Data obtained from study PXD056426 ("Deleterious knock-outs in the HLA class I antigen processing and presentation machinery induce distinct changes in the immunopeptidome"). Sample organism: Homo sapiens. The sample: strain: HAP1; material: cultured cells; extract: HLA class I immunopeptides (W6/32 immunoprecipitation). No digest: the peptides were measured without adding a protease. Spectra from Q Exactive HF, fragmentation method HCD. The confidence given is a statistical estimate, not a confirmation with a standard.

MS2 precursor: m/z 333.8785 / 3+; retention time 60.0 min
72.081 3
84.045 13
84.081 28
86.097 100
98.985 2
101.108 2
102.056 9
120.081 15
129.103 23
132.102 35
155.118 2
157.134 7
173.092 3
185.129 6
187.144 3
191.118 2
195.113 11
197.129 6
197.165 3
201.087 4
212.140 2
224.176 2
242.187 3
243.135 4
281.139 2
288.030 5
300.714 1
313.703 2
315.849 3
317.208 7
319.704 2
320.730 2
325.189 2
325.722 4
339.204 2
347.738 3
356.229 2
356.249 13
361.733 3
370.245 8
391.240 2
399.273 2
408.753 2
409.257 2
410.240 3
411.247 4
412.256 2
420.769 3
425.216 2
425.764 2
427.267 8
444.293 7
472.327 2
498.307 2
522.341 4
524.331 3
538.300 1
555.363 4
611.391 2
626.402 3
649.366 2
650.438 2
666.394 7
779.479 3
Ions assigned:
132.102	y1
242.187	b2
356.229	b3
427.267	b4
555.363	b5
370.245	b7++
243.135	y2-H2O
224.176	b2-H2O
339.204	b3-NH3
409.257	b4-H2O
410.240	b4-NH3
650.438	b6-H2O
325.722	b6-H2O++
361.733	b7-NH3++
425.764	b8-H2O++
101.108	a1
399.273	a4
157.134	internal LA-CO
173.092	internal AE-CO
185.129	internal LA
201.087	internal AE
84.045	imm E-H2O
84.081	imm K-NH3
86.097	imm L/I
102.056	imm E
Peptide call: KLNAKLAEL
Estimated confidence: 0.99
PTMs: none
Theoretical neutral mass: 998.6124 Da
Error: +1.2 ppm
Explained intensity: 61%
Observed mass: 998.614 Da
Residues whose order the peaks leave open: K1-L2, L6-A7